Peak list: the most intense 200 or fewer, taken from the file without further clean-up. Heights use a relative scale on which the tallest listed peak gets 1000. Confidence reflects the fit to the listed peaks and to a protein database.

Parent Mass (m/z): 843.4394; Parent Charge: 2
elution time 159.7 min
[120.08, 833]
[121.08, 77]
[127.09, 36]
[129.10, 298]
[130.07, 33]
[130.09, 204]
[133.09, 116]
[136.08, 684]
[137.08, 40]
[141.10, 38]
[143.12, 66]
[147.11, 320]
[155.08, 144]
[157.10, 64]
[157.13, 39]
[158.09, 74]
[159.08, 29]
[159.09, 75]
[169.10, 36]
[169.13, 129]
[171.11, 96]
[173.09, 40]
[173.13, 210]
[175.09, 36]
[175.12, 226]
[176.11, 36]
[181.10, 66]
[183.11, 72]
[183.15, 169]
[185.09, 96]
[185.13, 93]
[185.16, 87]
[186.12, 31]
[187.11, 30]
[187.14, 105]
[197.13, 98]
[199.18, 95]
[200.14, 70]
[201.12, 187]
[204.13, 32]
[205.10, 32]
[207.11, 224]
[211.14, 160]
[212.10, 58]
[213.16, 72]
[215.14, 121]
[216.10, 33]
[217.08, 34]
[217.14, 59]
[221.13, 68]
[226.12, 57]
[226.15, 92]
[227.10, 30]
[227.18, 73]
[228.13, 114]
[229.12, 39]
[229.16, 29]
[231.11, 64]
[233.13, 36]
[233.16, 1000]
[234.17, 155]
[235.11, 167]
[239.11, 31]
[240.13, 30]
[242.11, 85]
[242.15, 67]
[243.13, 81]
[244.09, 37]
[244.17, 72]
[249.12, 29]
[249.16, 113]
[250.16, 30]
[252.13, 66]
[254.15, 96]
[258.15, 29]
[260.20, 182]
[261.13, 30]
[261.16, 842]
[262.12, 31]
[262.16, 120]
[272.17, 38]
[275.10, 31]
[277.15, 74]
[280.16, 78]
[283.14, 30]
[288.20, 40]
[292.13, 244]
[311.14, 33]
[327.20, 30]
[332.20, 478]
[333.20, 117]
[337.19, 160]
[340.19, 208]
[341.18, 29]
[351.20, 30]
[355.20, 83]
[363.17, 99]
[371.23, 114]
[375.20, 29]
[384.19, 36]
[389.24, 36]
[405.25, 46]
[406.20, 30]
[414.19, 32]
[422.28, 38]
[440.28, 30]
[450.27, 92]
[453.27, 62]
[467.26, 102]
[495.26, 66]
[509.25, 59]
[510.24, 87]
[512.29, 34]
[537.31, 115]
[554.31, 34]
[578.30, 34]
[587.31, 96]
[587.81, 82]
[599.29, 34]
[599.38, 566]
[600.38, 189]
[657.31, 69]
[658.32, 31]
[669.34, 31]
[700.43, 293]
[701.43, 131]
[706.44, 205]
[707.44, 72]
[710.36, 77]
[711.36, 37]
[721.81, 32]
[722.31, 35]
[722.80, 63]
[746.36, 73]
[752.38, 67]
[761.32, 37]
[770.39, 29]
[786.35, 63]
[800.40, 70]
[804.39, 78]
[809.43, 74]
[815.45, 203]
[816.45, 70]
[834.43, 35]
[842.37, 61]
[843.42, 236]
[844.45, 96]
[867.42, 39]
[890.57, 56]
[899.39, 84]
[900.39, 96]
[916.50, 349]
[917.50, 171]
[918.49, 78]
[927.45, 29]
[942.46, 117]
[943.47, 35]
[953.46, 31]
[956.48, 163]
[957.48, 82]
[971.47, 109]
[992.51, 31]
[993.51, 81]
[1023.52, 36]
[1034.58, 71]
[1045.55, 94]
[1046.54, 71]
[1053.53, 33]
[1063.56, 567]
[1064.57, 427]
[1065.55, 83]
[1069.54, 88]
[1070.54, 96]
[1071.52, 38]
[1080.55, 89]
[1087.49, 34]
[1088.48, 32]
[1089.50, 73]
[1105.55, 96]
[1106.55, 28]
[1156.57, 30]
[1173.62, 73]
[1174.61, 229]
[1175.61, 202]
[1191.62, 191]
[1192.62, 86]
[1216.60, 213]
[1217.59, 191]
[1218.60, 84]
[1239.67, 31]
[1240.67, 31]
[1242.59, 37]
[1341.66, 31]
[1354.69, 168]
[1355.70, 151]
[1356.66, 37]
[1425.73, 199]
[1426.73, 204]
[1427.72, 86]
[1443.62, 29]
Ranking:
  FIAYQFTDTPLQ(deam)IK (firm, 99%)
Modifications: deamidation on Q12 | Calculated mass: 1684.8712 Da | Precursor error: -4.1 ppm | Intensity explained: 58% | Species: Homo sapiens | Observed mass: 1684.864 Da | Order not shown by the fragments: F1-I2, P10-L11
Peak assignments: 233.16 = a2; 261.16 = b2; 120.08 = Imm-F; 136.08 = Imm-Y; 1063.56 = y9; 599.38 = y5; 332.20 = b3; 1064.57 = y9 isotope; 916.50 = y8; 147.11 = y1; 129.10 = y1-H2O; 700.43 = y6; 292.13 = int. YQ; 1174.61 = y10-NH3; 207.11 = int. AY-CO; 340.19 = int. PLQ(deam); 130.09 = y1-NH3; 1426.73 = y12 isotope; 815.45 = y7; 1175.61 = y10-NH3 isotope; 1425.73 = y12; 1191.62 = y10; 600.38 = y5 isotope; 260.20 = y2; 917.50 = y8 isotope; 183.15 = int. PL-CO; 1354.69 = y11; 235.11 = int. AY; 211.14 = int. PL; 234.17 = a2 isotope; 1355.70 = y11 isotope; 701.43 = y6 isotope; 215.14 = int. LQ(deam)-CO; 262.16 = b2 isotope; 333.20 = b3 isotope; 371.23 = y3-H2O; 467.26 = a4; 363.17 = int. AYQ; 587.31 = y10-H2O++; 1045.55 = y9-H2O; 185.13 = int. IA; 1192.62 = y10 isotope; 1427.72 = y12 2nd isotope; 587.81 = y10-H2O++ isotope; 243.13 = int. LQ(deam); 121.08 = Imm-F isotope; 1173.62 = y10-H2O; 1046.54 = y9-NH3; 816.45 = y7 isotope; 221.13 = int. FT-CO; 752.38 = b6-H2O; 495.26 = b4; 231.11 = int. FT-H2O; 453.27 = int. PLQ(deam)I; 137.08 = Imm-Y isotope; 157.13 = int. IA-CO; 389.24 = y3; 834.43 = parent-H2O++; 217.08 = int. TD; 669.34 = y11-NH3++; 249.12 = int. FT; 770.39 = b6

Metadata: Sample species: Homo sapiens. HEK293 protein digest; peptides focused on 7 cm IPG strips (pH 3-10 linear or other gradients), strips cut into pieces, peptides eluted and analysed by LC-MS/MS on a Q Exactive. Conditions of this sample: run type: fraction series; strain: HEK293; material: cells; dose: 250 µg peptide; fraction: 04. The peptides result from digestion with trypsin. Fragmented using HCD.